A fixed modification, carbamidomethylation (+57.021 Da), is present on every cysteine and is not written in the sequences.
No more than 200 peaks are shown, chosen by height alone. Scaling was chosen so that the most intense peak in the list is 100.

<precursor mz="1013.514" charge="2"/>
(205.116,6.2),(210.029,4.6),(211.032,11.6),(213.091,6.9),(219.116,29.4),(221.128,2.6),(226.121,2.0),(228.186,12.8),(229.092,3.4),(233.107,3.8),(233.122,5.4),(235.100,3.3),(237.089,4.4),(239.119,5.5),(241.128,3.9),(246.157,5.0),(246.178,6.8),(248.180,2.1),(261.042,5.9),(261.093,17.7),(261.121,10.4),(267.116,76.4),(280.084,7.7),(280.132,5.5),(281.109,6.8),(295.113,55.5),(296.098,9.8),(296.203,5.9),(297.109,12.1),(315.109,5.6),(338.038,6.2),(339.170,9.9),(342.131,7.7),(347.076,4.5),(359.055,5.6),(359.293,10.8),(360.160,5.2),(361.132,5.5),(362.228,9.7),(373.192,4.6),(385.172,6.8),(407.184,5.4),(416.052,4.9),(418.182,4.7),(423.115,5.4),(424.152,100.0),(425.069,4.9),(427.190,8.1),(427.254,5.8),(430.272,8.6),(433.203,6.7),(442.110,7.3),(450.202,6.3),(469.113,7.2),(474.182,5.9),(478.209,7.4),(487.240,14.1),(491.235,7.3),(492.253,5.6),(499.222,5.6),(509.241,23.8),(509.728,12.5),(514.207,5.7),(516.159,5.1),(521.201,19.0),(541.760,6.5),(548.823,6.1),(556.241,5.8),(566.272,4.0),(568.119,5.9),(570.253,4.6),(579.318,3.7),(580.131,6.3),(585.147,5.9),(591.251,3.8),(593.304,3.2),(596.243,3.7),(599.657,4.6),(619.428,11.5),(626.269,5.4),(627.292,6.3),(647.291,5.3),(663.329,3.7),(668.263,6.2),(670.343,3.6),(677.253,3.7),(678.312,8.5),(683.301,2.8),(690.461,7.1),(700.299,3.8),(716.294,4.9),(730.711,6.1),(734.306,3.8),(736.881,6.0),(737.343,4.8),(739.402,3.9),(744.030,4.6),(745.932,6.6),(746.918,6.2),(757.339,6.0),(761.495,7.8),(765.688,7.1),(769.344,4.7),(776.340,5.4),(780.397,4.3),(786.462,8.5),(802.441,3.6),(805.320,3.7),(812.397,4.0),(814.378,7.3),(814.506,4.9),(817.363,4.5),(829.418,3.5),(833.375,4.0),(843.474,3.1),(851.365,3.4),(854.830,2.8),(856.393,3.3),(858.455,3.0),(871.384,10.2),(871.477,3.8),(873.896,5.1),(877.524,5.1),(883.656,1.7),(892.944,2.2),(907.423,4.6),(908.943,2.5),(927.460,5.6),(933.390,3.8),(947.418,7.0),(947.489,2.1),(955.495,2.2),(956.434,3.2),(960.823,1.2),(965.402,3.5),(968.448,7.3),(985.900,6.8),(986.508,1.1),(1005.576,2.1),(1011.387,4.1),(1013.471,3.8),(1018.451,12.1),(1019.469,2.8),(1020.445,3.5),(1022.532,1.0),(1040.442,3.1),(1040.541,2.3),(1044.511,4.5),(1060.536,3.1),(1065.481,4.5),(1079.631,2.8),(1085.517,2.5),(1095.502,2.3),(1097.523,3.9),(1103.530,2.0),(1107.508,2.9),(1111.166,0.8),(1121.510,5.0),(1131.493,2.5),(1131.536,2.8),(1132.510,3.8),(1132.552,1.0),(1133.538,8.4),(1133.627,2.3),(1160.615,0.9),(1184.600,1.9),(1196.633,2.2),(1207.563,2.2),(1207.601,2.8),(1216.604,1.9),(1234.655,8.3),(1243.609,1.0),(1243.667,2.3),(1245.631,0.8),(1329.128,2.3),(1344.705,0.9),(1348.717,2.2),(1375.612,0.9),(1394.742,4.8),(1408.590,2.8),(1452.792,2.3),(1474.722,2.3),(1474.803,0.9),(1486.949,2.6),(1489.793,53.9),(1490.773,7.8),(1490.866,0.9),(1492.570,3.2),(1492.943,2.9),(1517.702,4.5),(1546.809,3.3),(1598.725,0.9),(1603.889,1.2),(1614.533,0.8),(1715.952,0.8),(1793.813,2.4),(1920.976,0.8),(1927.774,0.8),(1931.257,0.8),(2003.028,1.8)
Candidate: YMEIPGTTQEDAAFLLVK
Chance of being right: 90%
Modified residues: none; Monoisotopic mass: 2025.0129 Da; Matched intensity: 27%; Source protein: Protein SOV1, mitochondrial (SOV1, Q04748); Residues: 426-443; Species: Saccharomyces cerevisiae; Residues the ladder does not order: Y1-M2, P5-T7, E10-D11, F14-L16, V17-K18
Peak annotations:
ion	m/z
y2	246.178
y5	619.428
y6	690.461
y7	761.495
y9	1005.576
y10	1133.627
y11	1234.655
y14	1489.793
b2	295.113
b3	424.152
y14-NH3++	736.881
b10-H2O	1132.510
a2	267.116
int TQED	474.182

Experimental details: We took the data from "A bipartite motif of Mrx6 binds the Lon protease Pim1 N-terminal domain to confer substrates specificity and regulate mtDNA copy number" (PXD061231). The specimen is from Saccharomyces cerevisiae. The sample: material: mitochondria. Proteolysis was carried out with trypsin. Acquired on impact II. These are deconvoluted peaks, so an ion of higher charge, the precursor included, can appear at its 1+ m/z.